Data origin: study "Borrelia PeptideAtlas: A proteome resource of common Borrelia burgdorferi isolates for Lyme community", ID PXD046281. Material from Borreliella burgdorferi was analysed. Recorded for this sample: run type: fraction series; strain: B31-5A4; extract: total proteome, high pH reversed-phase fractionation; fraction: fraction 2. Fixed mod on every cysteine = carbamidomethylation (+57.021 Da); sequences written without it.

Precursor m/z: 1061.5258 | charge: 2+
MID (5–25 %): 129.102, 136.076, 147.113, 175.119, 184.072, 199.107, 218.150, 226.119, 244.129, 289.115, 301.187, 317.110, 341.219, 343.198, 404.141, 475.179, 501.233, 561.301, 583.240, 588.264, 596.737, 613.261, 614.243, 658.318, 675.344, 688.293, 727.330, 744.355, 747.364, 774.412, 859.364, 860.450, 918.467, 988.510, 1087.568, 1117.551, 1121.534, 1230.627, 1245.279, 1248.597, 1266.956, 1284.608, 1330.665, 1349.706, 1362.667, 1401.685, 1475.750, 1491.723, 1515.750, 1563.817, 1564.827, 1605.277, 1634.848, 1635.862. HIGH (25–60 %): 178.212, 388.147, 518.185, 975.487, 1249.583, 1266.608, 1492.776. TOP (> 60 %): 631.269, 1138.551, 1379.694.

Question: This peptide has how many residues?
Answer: Residue count: 20.

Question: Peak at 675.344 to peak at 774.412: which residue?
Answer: gap=99.068; residue=valine (V); residue mass=99.068

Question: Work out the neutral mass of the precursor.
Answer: 2121.037 Da. Working: subtract the proton mass 1.00728 from the m/z, then multiply by 2.

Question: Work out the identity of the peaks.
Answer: 129.10 y1-H2O; 136.08 imm Y; 147.11 y1; 226.12 internal GSV-H2O; 244.13 internal GSV; 317.11 internal SDN; 341.22 internal NII; 343.20 y3-NH3; 388.15 internal ASDN; 561.30 y5; 658.32 y6-NH3; 675.34 y6; 774.41 y7; 860.45 y16++; 918.47 y9; 975.49 y10; 1121.53 y11-NH3; 1138.55 y11; 1248.60 y12-H2O; 1249.58 y12-NH3; 1266.61 y12; 1362.67 y13-NH3; 1379.69 y13; 1475.75 y14-NH3; 1492.78 y14

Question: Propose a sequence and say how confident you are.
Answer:
1) [Acetyl]-SASDNIIIQYGGSVNSNNVK (99%)

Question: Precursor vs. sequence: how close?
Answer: Using the theoretical m/z of 1061.5242, one obtains an error of +1.5 ppm.

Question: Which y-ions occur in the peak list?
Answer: y1, y5, y6, y7, y9, y10, y11, y12, y13, y14 and y16.

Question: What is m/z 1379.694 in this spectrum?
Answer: m/z 1379.694, ion y13, the last 13 residues (IQYGGSVNSNNVK), charge 1+.